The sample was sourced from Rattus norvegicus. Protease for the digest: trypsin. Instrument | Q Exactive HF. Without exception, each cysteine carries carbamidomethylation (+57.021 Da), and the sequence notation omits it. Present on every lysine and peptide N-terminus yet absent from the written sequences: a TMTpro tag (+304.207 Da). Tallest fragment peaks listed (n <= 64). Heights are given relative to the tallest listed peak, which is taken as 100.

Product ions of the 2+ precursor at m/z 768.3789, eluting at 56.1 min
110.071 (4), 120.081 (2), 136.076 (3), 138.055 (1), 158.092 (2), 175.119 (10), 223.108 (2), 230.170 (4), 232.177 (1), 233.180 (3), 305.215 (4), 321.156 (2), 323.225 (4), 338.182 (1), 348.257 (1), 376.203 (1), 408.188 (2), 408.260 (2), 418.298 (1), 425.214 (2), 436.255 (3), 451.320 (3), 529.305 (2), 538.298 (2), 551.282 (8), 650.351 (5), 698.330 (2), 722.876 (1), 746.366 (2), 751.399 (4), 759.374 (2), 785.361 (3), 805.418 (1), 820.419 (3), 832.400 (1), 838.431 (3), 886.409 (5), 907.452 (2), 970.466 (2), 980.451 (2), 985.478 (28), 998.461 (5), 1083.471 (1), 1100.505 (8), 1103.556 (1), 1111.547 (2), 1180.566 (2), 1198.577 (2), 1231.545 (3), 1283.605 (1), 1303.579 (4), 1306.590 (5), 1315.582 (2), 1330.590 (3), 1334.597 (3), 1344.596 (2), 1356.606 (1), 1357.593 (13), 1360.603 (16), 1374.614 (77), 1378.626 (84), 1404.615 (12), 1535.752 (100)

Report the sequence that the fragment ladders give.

The precursor, m/z 768.3789 with charge state 2+, has neutral mass 1534.743 Da.

From a start of water plus a proton (19.018), the y ions read from the C-terminal end:
y1 175.119: +156.101 = R
y2 338.182: +163.063 = Y
y3 425.214: +87.032 = S
y4 538.298: +113.084 = L/I
y5 698.330: +160.032 = C(+57.02)
y6 785.361: +87.031 = S
y7 886.409: +101.048 = T
y8 985.478: +99.069 = V
y9 1100.505: +115.027 = D
How far from the last y ion to MH+? 435.25 = M with the terminal +304.21

b ions: N-terminus first, starting mass one proton (1.007):
b1 436.255: +435.248 = M with the terminal +304.21
b2 551.282: +115.027 = D
b3 650.351: +99.069 = V
b4 751.399: +101.048 = T
b5 838.431: +87.032 = S
b6 998.461: +160.030 = C(+57.02)
b7 1111.547: +113.086 = L/I
b8 1198.577: +87.030 = S
The last b ion falls 319.16 short of MH+ minus water, which corresponds to a gap that may be R + Y (this step gives no order)

Matched peptide: MDVTSCISYR. Calculated mass: 1534.744 Da. The steps do not tell L from I, so the letters chosen there are not shown by the ladders.

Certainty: firm, 99%
Interpreted peaks:
175.119 → y1
338.182 → y2
425.214 → y3
538.298 → y4
698.330 → y5
785.361 → y6
886.409 → y7
985.478 → y8
1100.505 → y9
436.255 → b1
551.282 → b2
650.351 → b3
751.399 → b4
838.431 → b5
998.461 → b6
1111.547 → b7
1198.577 → b8
158.092 → y1-17
321.156 → y2-17
408.188 → y3-17
1083.471 → y9-17
820.419 → b5-18
980.451 → b6-18
1180.566 → b8-18
408.260 → a1
970.466 → a6
759.374 → precursor-18^2
1535.752 → precursor
136.076 → Imm-Y
305.215 → cleaved tag